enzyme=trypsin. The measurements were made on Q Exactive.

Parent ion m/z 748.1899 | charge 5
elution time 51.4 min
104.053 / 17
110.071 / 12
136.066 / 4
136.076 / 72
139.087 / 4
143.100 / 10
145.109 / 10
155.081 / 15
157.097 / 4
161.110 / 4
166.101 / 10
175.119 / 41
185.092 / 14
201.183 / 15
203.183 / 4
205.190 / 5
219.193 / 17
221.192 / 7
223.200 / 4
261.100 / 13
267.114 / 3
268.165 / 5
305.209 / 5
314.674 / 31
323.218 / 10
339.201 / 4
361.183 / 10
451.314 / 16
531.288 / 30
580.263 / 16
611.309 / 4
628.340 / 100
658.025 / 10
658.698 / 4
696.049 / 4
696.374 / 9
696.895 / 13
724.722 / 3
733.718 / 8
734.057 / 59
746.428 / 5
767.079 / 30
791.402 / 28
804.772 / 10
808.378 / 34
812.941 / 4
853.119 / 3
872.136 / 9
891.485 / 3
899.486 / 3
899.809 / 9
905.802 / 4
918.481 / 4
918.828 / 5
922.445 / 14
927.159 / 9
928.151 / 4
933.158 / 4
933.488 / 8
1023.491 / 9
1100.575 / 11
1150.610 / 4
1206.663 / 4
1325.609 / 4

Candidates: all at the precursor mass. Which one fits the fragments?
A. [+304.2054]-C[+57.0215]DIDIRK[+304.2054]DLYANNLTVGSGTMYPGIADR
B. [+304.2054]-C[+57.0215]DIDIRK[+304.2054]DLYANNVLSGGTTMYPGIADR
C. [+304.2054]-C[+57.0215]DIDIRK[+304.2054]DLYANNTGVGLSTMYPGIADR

(B)

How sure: secure, 99%
Annotation:
m/z 628.340: y6
m/z 136.076: imm. Y
m/z 734.057: b13³⁺
m/z 175.119: y1
m/z 808.378: b4
m/z 314.674: y6²⁺
m/z 767.079: b14³⁺
m/z 531.288: y5
m/z 791.402: y7
m/z 104.053: imm. M
m/z 580.263: b2
m/z 155.081: internal-PG
m/z 922.445: y8
m/z 1100.575: b13²⁺
m/z 361.183: y3
m/z 658.025: b11³⁺
m/z 804.772: b15³⁺
m/z 1023.491: y9
m/z 746.428: b7-H2O²⁺
m/z 268.165: internal-PGI
m/z 1325.609: y13
m/z 696.049: b12³⁺
m/z 812.941: b8²⁺
m/z 339.201: internal-PGIA
m/z 611.309: y6-NH3
m/z 1206.663: b15²⁺